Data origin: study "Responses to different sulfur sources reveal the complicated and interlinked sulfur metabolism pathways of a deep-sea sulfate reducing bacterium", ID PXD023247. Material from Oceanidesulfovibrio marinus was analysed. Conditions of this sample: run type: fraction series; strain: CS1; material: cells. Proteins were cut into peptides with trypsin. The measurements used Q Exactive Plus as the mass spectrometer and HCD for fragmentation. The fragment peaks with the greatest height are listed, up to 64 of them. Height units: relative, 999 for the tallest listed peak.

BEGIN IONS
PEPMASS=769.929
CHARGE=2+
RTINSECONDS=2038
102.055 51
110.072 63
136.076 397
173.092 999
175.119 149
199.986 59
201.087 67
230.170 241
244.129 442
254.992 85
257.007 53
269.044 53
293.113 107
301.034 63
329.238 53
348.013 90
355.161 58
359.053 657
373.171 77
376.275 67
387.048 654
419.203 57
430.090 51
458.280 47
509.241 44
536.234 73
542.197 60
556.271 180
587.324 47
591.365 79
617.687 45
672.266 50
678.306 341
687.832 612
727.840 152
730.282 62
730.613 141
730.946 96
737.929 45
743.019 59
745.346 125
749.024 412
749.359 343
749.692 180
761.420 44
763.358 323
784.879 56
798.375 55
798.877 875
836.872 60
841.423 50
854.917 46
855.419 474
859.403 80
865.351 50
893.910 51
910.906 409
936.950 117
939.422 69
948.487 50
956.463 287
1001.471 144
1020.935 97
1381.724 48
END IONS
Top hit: [TMT6plex]-VEEVFDNTK[TMT6plex] 90%
Modifications: a TMT 6/10/11-plex tag on the N-terminus and a TMT 6/10/11-plex tag on K9
Formula: C63[13C]8H113N13[15N]2O22
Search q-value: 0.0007
Peak assignments: E immonium 102.055; tag ion 230.170; b_1 329.238; y_1 376.275; b_2 458.280; b_3 587.324; y_3 591.365; parent-NH3++ 761.420; b_6 948.487